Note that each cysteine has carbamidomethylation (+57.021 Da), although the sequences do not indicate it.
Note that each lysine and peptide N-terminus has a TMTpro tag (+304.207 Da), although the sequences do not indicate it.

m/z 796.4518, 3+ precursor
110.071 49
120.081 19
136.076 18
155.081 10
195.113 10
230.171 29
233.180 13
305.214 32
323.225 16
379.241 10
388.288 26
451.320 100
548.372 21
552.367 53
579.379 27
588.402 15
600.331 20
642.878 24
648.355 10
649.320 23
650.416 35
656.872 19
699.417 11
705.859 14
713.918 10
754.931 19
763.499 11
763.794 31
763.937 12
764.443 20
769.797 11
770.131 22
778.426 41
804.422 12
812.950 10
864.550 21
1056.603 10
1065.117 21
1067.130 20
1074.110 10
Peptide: RRAS(+79.97)QEANLLTLAQK
Est. probability: 99%
Modifications: phosphorylation on S4 | Calculated monoisotopic mass: 2386.3343 Da | Share of listed intensity explained: 44% | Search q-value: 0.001 | Protein match: Mitotic deacetylase-associated SANT domain protein (MIDEAS, Q6PJG2) | Taxon: Homo sapiens | Neutral mass: 2386.334 Da | Residues the ladder does not order: R1-N8
Ion assignments:
- intact tag, 305.214
- b4-H3PO4^2, 379.241
- y1, 451.320
- y2, 579.379
- b8-H3PO4^2, 600.331
- b8^2, 649.320
- y3, 650.416
- b9-H3PO4^2, 656.872
- b9^2, 705.859
- y4, 763.499
- precursor-H3PO4^3, 763.794
- b11-H3PO4^2, 763.937
- b11-H3PO4^2+i, 764.443
- b11-NH3^2, 804.422
- y5, 864.550

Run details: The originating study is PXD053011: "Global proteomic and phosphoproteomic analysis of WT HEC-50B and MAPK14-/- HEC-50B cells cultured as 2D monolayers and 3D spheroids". The sample was sourced from Homo sapiens. The study asks how 3D spheroid culture, which mimics malignant peritoneal effusion, changes the proteome and phosphoproteome of high grade endometrial carcinoma cells, and whether the kinase MAPK14 (p38a) is needed for these changes. Wild type and MAPK14 knockout HEC-50B cells were grown as 2D monolayers or 3D spheroids for 12 days in biological triplicate, then TMTpro 16plex labelled and pooled. These runs are the phosphopeptide-enriched fractions of the pooled plex. Experimental condition: strain: HEC-50B; material: cells; time: 12 days culture; extract: phosphopeptides (Fe-NTA enrichment); mixed conditions: wild type and MAPK14 knockout, 2D monolayer and 3D spheroid; fraction: 1. Peptides were produced with trypsin as the protease. The spectra come from Orbitrap Exploris 480, and fragmentation was by HCD.